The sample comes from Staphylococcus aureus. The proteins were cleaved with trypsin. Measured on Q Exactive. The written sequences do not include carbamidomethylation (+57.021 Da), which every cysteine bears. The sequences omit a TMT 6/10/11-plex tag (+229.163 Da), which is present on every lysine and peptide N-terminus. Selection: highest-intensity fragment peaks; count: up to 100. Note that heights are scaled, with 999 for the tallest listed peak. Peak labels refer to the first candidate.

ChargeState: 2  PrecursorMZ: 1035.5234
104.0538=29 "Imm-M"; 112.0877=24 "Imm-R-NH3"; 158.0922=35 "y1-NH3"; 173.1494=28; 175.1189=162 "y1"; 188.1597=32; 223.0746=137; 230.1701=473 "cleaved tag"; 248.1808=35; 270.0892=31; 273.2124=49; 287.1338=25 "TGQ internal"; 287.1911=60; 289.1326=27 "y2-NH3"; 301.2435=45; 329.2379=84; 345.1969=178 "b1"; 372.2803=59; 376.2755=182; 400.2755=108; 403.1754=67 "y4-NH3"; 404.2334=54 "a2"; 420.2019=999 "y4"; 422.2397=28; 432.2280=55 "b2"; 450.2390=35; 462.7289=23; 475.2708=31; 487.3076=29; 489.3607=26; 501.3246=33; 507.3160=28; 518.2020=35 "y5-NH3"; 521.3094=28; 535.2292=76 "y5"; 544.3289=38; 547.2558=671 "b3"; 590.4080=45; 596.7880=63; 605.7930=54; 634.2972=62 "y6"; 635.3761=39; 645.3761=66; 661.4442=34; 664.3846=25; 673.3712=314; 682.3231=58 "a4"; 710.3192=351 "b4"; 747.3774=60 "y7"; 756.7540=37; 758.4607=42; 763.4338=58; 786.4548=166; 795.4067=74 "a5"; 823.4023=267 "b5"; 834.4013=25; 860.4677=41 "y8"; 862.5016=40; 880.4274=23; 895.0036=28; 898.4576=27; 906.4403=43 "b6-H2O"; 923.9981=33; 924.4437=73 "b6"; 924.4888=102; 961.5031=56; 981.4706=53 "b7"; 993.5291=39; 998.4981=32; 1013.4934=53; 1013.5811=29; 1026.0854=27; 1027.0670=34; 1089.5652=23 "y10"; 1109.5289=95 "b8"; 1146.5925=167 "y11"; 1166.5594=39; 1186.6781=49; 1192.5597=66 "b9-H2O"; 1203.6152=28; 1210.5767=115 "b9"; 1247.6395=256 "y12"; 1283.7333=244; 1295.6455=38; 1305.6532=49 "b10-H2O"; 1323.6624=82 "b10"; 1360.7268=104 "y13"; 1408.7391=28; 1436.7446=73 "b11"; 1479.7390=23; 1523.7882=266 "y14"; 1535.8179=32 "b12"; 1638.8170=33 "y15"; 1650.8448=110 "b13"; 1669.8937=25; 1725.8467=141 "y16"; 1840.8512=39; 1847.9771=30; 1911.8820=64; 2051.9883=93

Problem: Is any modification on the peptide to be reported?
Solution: No, none to report.

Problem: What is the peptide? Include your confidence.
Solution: DSDYITGQTIIVDGGMR
How sure: 99%
Close rivals: none in contention